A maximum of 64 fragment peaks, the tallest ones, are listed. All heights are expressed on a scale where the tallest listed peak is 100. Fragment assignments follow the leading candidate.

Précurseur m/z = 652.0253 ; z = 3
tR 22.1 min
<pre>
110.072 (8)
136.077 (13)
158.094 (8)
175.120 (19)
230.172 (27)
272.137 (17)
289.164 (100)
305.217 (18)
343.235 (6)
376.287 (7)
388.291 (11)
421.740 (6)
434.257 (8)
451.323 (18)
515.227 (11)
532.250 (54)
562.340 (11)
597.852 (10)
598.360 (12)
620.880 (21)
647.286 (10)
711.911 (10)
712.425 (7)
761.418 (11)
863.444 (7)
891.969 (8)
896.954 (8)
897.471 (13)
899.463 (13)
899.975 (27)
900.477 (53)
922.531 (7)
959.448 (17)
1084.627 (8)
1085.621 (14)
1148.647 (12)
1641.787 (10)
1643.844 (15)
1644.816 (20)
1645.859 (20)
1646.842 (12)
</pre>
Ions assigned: {"y1-NH3": 158.094, "y1": 175.120, "y2-NH3": 272.137, "y2": 289.164, "whole tag": 305.217, "b1": 434.257, "y4-NH3": 515.227, "y4": 532.250, "b5++": 562.340, "b6++": 597.852, "y5": 647.286, "b8++": 711.911, "y9": 959.448}
ID: (tmtpro)-EK(tmtpro)EGAALDQDNR [99%]
PTMs: a TMTpro tag on the N-terminus and a TMTpro tag on K2; Calculated mass: 1953.0413 Da; Mass error: +6.5 ppm; Matched intensity: 43%; Protein match: Microtubule-associated protein 1A (Map1a, Q9QYR6); Protein positions: 1531-1542; Species: Mus musculus; Measured neutral mass: 1953.054 Da; Residues whose order the peaks leave open: K2-E3, G4-A5, Q9-D10

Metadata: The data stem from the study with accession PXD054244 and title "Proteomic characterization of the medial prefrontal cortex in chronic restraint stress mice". Sampled organism(s): Mus musculus. Sample details: material: medial prefrontal cortex. The digestion used trypsin. MS used: Orbitrap Fusion Lumos.